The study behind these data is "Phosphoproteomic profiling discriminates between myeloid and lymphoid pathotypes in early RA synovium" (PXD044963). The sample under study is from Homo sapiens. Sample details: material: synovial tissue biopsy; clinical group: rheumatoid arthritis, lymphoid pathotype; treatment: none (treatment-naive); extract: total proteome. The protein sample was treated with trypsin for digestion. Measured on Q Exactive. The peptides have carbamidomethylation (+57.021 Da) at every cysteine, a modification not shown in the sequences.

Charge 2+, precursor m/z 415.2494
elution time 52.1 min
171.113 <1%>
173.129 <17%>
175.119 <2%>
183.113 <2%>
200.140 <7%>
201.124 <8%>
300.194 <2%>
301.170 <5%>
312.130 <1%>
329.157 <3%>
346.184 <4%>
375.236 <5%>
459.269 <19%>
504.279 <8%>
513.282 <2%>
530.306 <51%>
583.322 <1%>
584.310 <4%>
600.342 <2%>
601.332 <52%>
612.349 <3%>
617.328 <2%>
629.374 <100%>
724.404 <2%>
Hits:
1. SIVALNGR [99%]
Monoisotopic mass: 828.4818 Da
Error: +3.0 ppm
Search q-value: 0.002
Specificity: one end was not made by the enzyme
Stretches of unproven order: S1-I2, N6-G7
Assigned peaks:
171.113 <1%> internal VA
173.129 <17%> a2
175.119 <2%> y1
183.113 <2%> b2-H2O
200.140 <7%> ?
201.124 <8%> b2
300.194 <2%> b3
301.170 <5%> ?
312.130 <1%> ?
329.157 <3%> y3-NH3
346.184 <4%> y3
375.236 <5%> ?
459.269 <19%> y4
504.279 <8%> ?
513.282 <2%> y5-NH3
530.306 <51%> y5
583.322 <1%> ?
584.310 <4%> ?
600.342 <2%> ?
601.332 <52%> ?
612.349 <3%> y6-NH3
617.328 <2%> ?
629.374 <100%> y6
724.404 <2%> ?